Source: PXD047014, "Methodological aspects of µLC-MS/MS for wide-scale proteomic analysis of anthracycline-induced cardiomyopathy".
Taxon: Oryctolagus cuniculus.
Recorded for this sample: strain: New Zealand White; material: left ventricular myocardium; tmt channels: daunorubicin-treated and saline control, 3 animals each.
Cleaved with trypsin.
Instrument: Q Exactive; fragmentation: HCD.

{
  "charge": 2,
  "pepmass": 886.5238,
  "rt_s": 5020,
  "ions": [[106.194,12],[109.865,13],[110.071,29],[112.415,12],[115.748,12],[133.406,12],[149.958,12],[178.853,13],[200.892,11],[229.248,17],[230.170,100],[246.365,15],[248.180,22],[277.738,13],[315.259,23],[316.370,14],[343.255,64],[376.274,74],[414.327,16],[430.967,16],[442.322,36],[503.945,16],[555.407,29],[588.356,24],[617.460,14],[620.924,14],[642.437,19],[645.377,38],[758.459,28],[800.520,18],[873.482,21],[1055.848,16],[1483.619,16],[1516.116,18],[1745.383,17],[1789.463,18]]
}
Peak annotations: y(1) +K[+229.1629] 376.274; y(3) +PD 588.356; y(4) +G 645.377; y(5) +L 758.459; y(6) +D 873.482; b(1) +[+229.1629]-L 343.255; b(2) +V 442.322; b(3) +L 555.407; b(4) +S 642.437; a(1) 315.259; a(2) 414.327; whole tag 230.170
Candidate peptides:
  [+229.1629]-LVLSWADLGPDK[+229.1629] (99%)
Monoisotopic mass: 1771.0286 Da
Mass error: +2.5 ppm
Bond coverage: 9 of 11
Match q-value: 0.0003
Taxon: Oryctolagus cuniculus